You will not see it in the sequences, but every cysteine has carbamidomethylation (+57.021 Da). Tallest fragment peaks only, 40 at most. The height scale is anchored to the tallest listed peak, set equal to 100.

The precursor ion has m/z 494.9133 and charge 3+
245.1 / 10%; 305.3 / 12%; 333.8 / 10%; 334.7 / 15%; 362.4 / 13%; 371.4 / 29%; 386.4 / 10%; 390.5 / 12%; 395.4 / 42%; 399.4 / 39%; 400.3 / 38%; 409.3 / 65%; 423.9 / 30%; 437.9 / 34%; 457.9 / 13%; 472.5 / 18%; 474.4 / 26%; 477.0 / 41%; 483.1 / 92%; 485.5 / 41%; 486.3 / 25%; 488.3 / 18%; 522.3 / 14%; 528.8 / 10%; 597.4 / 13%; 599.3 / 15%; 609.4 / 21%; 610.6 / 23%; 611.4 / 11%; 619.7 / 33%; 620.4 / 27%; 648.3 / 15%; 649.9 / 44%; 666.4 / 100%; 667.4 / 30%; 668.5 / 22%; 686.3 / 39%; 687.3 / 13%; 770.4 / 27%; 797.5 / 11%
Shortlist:
#1 DERPTSMGSLYVK	secure, 99%
Monoisotopic mass: 1481.7184 Da
Bonds covered: 6 of 12
Measured neutral mass: 1481.718 Da
Order taken from the database: D1-E2, R3-T5, L10-K13
Peak annotations: 522.3 is y4, 609.4 is y5, 305.3 is y5^2, 666.4 is y6, 333.8 is y6^2, 797.5 is y7, 399.4 is y7^2, 245.1 is b2, 599.3 is b5, 686.3 is b6, 437.9 is b8^2, 334.7 is b6-18^2, 528.8 is b10-18^2, 409.3 is y3 or b7^2, 619.7 is y11^2 or b11^2, 667.4 is y6+i, 687.3 is b6+i

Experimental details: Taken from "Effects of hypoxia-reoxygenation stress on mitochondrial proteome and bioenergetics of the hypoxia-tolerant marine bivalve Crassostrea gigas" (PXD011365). The sample originates from Magallana gigas. Conditions of this sample: material: gill mitochondria; extract: phosphoprotein-enriched mitochondrial proteins. Protease: trypsin. Fragment m/z values are accurate only to about 0.5.